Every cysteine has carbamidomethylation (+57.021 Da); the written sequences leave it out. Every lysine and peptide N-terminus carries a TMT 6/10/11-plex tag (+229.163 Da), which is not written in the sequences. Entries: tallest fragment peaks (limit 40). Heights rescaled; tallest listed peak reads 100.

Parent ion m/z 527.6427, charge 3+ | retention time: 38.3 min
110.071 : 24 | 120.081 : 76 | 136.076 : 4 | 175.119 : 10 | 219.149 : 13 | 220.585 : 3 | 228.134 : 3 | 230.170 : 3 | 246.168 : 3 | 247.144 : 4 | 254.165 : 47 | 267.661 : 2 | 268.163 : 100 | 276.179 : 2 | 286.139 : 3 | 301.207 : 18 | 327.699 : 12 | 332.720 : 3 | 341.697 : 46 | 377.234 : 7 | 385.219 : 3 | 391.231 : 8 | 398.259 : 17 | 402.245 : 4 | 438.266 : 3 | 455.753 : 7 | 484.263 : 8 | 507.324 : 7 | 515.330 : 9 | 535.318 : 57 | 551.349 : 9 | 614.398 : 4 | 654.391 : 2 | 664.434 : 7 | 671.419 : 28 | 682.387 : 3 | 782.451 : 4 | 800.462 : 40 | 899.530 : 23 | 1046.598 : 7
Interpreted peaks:
mz,ion
175.12,y1 +R
402.25,y3 +NL
515.33,y4 +I
614.40,y5 +V
671.42,y6 +G
800.46,y7 +E
899.53,y8 +V
1046.60,y9 +F
301.21,b1 +A
398.26,b2 +P
535.32,b3 +H
268.16,b3(2+)
682.39,b4 +F
341.70,b4(2+)
391.23,b5(2+) +V
455.75,b6(2+) +E
484.26,b7(2+) +G
385.22,y3-NH3
654.39,y6-NH3
327.70,y6-NH3(2+)
782.45,y7-H2O
507.32,a3
219.15,internal FV-CO
228.13,internal IN
247.14,internal FV
286.14,internal VEG
110.07,H immonium
120.08,F immonium
230.17,cleaved tag
Putative peptide: APHFVEGVINLR [99%]
Modifications: only the fixed ones | Formula: C70[13C]4H118N19[15N]O18 | Precursor error: +1.6 ppm | Matched intensity: 86% | Cleavages seen: 10 of 11 | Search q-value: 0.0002 | Precursor neutral mass: 1579.906 Da | Residues whose order the peaks leave open: N10-L11

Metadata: Sample source (organism): Oceanidesulfovibrio marinus. Digested with trypsin. How were the spectra acquired? On Q Exactive Plus, using HCD.